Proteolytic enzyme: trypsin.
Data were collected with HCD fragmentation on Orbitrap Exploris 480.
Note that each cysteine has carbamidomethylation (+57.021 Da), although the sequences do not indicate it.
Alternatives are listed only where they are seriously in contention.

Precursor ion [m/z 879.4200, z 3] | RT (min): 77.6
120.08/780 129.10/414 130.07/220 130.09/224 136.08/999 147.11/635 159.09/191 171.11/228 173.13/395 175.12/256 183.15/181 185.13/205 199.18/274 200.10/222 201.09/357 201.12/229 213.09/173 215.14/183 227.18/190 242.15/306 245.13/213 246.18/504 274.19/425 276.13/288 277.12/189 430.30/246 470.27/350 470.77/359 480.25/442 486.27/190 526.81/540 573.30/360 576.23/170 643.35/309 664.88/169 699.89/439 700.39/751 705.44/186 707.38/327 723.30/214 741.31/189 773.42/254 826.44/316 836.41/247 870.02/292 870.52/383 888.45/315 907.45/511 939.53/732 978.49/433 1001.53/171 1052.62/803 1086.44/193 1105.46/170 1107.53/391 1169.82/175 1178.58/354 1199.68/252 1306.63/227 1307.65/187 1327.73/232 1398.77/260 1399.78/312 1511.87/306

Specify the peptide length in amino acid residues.
Residues: 23.

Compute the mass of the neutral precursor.
With 1.00728 as the proton mass, (m/z − 1.00728) × 3 = 2635.238 Da.

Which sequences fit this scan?
1. EAYETFYEALIQAEAAEVQGFEK (confidence 99%)

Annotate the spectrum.
| m/z | ion |
|---|---|
| 147.11 | y1 +K |
| 480.25 | y4 +GFE |
| 707.38 | y6 +VQ |
| 836.41 | y7 +E |
| 907.45 | y8 +A |
| 978.49 | y9 +A |
| 1107.53 | y10 +E |
| 1178.58 | y11 +A |
| 1306.63 | y12 +Q |
| 201.09 | b2 +EA |
| 741.31 | b6 |
| 129.10 | y1-H2O |
| 130.09 | y1-NH3 |
| 576.23 | b5-H2O |
| 723.30 | b6-H2O |
| 1086.44 | b9-H2O |
| 120.08 | immonium F |
| 136.08 | immonium Y |
Probable second peptide in the scan: EREANILLIFQALVK, 2+, precursor 879.02. Ions: y2 246.18, y4 430.30, b7 826.44, b8 939.53, b9 1052.62, b10 1199.68, b12 1398.77, b13 1511.87